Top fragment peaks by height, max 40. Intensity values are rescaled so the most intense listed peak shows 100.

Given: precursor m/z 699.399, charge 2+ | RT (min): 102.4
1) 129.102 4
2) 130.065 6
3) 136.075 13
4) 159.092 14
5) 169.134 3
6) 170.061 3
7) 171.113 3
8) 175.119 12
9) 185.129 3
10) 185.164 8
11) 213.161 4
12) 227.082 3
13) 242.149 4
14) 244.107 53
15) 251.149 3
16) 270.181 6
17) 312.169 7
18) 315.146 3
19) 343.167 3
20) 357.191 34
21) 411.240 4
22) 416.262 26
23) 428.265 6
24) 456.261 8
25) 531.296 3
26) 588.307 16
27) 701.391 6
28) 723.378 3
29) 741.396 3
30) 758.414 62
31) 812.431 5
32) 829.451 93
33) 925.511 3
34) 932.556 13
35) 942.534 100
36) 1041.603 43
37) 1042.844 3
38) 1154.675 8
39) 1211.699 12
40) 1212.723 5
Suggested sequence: WGLVIAGIGDLQR (prob. 99%)
Modifications: none
Molecular formula: C64H104N18O17
Monoisotopic mass: 1396.7827 Da
Observed mass: 1396.783 Da
Order taken from the database: G9-D10, L11-Q12
Interpreted peaks:
ion	m/z
W immonium	159.092
GL internal	171.113
y1	175.119
IA internal	185.129
LV-CO internal	185.164
LV internal	213.161
LQ internal	242.149
b2	244.107
GLV internal	270.181
b3	357.191
y3	416.262
a4	428.265
b4	456.261
y5	588.307
y6	701.391
y7	758.414
y8-NH3	812.431
y8	829.451
y9-NH3	925.511
y9	942.534
y10	1041.603
y11	1154.675
y12	1211.699

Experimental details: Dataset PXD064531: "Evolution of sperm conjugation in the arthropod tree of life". Conditions of this sample: organism: Cuerna striata; material: spermatostyles (pooled from several males); extract: SDS-PAGE gel slice, in-gel tryptic digest; fraction: gel slice 3. Proteolysis was carried out with trypsin. Analysis was carried out on Orbitrap Fusion Lumos.